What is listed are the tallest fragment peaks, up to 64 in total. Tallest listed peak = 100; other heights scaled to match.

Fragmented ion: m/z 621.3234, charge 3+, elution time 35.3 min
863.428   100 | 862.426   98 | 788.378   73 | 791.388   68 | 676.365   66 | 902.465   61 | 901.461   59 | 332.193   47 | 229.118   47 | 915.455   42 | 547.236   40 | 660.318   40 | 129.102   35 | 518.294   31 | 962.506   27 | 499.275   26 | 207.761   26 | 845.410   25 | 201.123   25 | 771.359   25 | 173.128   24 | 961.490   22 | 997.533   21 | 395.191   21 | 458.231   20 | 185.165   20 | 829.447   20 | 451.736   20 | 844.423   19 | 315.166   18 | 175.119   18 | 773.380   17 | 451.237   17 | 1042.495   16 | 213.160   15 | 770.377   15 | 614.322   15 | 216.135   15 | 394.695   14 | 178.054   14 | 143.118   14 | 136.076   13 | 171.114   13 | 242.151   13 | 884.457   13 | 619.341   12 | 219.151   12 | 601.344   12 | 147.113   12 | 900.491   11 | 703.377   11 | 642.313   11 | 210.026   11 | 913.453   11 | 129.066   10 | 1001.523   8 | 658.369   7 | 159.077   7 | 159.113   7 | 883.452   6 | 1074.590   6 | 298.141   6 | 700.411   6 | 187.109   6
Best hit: SKDTDIQLVADGTSVNAK
Estimated confidence: secure, 99%
Next best: nothing close
Mods: none
Molecular formula: C77H132N22O31
Calculated mass: 1860.9429 Da
Error: +2.9 ppm
Explained intensity: 72%
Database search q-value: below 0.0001
Source protein: Sulfonate/nitrate/taurine ABC transporter periplasmic protein (RAM_43795, A0A9R0P6V8)
Protein positions: 114-131
Order taken from the database: S1-K2, D3-D5, S14-V15, N16-A17
Explained peaks: [(129.102, "y1-18"), (143.118, "internal-VA-28"), (147.113, "y1"), (159.077, "internal-GT"), (159.113, "internal-SV-28"), (171.114, "internal-VA"), (185.165, "internal-LV-28"), (187.109, "internal-SV"), (201.123, "y2-17"), (213.160, "internal-LV"), (216.135, "b2"), (229.118, "internal-DI"), (242.151, "internal-IQ"), (315.166, "y3-17"), (332.193, "y3"), (394.695, "b7(2+)"), (451.237, "b8(2+)"), (518.294, "y5"), (547.236, "b5"), (619.341, "y6"), (642.313, "b6-18"), (658.369, "y13(2+)"), (660.318, "b6"), (676.365, "y7"), (770.377, "b7-18"), (771.359, "b7-17"), (773.380, "y8-18"), (788.378, "b7"), (791.388, "y8"), (844.423, "y9-18"), (845.410, "y9-17"), (862.426, "y9"), (863.428, "y9 13C"), (883.452, "b8-18"), (901.461, "b8"), (902.465, "b8 13C"), (961.490, "y10"), (1074.590, "y11")]

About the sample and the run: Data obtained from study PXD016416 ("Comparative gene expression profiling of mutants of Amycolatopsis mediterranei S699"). Sample source (organism): Amycolatopsis mediterranei S699. The sample: material: cells. The protease used was trypsin. Acquired on Q Exactive.